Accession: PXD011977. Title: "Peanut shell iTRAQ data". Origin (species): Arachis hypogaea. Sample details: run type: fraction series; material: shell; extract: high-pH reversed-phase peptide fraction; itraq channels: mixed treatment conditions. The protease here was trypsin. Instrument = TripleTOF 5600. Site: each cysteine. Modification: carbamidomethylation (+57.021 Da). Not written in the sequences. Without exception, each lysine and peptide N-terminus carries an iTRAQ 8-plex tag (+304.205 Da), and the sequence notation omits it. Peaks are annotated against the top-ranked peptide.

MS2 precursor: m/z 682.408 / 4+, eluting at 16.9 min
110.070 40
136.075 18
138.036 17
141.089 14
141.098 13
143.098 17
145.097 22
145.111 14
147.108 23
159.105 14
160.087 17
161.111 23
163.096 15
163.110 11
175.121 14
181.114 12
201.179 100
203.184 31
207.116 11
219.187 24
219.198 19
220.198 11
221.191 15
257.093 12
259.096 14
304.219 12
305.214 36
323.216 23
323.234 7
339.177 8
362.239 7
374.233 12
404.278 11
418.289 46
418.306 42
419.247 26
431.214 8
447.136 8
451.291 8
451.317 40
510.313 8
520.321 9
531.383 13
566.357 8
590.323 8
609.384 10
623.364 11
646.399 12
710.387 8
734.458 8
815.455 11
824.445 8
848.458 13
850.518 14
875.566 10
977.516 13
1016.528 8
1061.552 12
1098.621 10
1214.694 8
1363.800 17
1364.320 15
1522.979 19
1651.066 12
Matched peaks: [(305.214, "cleaved tag"), (418.289, "b1"), (451.317, "y1"), (531.383, "b2"), (646.399, "b3"), (848.458, "b5"), (875.566, "y10 2+"), (977.516, "b6"), (1098.621, "y14 2+"), (1363.800, "prec 2+"), (1522.979, "y8"), (1651.066, "y9")]
Plausible peptides:
1. IIN(+0.98)SDEVQSVVRPTKK (0.95)
Elemental formula: C99[13C]21H208N31[15N]3O36 | Monoisotopic mass: 2725.6106 Da | Share of listed intensity explained: 22% | Bonds covered: 8 of 15 | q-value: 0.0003 | Neutral mass: 2725.603 Da